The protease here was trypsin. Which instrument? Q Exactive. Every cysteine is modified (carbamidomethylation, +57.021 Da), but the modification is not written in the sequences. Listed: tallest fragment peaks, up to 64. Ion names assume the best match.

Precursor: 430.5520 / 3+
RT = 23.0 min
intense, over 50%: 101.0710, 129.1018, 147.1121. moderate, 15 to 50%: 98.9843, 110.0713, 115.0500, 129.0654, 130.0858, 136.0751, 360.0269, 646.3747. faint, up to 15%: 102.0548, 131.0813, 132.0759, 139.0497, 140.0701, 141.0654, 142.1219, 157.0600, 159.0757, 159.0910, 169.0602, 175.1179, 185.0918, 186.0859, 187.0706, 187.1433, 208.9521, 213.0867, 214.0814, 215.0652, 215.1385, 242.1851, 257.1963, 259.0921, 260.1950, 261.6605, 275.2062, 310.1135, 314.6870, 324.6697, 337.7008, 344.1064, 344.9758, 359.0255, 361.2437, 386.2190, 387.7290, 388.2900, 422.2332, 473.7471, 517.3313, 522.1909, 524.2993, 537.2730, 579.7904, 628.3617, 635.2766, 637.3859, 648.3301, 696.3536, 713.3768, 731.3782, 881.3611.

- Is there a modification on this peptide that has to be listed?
  No, nothing to report.

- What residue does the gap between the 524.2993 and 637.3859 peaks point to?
  A residue mass of 113.0841, that of leucine or isoleucine (L/I), matches the observed gap of 113.0866.

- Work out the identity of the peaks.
  147.1121 y1, 260.1950 y2, 361.2437 y3, 524.2993 y4, 637.3859 y5, 387.7290 y6^2, 473.7471 y8^2, 115.0500 b2, 129.1018 y1-18, 130.0858 y1-17, 242.1851 y2-18, 579.7904 y10-17^2, 310.1135 internal GDH, 101.0710 Q immonium, 110.0713 H immonium, 136.0751 Y immonium

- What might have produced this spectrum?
  GGQTGDHLYTIK
Est. probability: 99%

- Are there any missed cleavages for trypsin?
  No missed sites.

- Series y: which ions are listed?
  y1, y2, y3, y4, y5, y6 and y8.